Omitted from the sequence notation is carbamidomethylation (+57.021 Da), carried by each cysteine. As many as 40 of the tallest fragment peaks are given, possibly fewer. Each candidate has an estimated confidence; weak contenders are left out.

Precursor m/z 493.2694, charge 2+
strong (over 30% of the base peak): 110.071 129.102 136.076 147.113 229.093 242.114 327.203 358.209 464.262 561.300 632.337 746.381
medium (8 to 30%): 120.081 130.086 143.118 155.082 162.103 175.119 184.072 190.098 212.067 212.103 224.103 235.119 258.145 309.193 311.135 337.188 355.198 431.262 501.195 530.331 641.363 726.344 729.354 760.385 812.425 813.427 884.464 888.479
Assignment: PKDEANAIK, 85%
Formula: C42H72N12O15
Calculated mass: 984.5240 Da
Precursor error: +0.2 ppm
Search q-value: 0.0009
Specificity: one end was not made by the enzyme
Order not shown by the fragments: D3-A7
Peaks accounted for:
  129.102 y1-H2O
  147.113 y1
  130.086 y1-NH3
  760.385 y7
  726.344 b7
  888.479 y8

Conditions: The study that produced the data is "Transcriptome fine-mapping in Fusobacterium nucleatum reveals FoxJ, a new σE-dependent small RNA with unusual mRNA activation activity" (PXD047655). This one is from Fusobacterium nucleatum subsp. nucleatum ATCC 23726. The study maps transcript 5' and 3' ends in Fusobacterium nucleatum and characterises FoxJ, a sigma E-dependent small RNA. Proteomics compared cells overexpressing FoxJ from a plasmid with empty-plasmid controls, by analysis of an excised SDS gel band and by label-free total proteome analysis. Sample conditions: strain: ATCC 23726; material: cells; genome: NZ_CP028109.1. The proteins underwent trypsin digestion. Spectra were acquired by HCD fragmentation; the instrument was Orbitrap Fusion.